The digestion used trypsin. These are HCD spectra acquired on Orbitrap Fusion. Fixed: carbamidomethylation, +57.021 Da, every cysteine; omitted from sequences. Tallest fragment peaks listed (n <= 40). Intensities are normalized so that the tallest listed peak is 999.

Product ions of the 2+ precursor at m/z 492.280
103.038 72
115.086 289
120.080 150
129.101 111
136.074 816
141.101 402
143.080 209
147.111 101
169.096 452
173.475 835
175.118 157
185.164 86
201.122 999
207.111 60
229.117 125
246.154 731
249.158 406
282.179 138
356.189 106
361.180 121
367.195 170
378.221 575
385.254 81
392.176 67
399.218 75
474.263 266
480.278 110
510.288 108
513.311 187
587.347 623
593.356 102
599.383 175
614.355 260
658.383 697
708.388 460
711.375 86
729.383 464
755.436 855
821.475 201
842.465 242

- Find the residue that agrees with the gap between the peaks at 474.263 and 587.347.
  The gap amounts to 113.084; the matching residue is leucine or isoleucine (L/I) at residue mass 113.084.

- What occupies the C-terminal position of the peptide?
  That is arginine (R).

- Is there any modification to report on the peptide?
  None.

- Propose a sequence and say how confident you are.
  DIPALLDAR
Probability correct: 99%

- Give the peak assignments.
  * 141.101 = internal PA-CO
* 169.096 = internal PA
* 175.118 = y1
* 201.122 = a2
* 229.117 = b2
* 246.154 = y2
* 282.179 = internal IPA
* 361.180 = y3
* 378.221 = y7²⁺
* 474.263 = y4
* 510.288 = b5
* 587.347 = y5
* 658.383 = y6
* 755.436 = y7
Another precursor seems to contribute: YLDLLGYK, charge 2, m/z 492.77; its peaks: y1 147.111, y3 367.195, b3 392.176, y4 480.278, y6 708.388, y7 821.475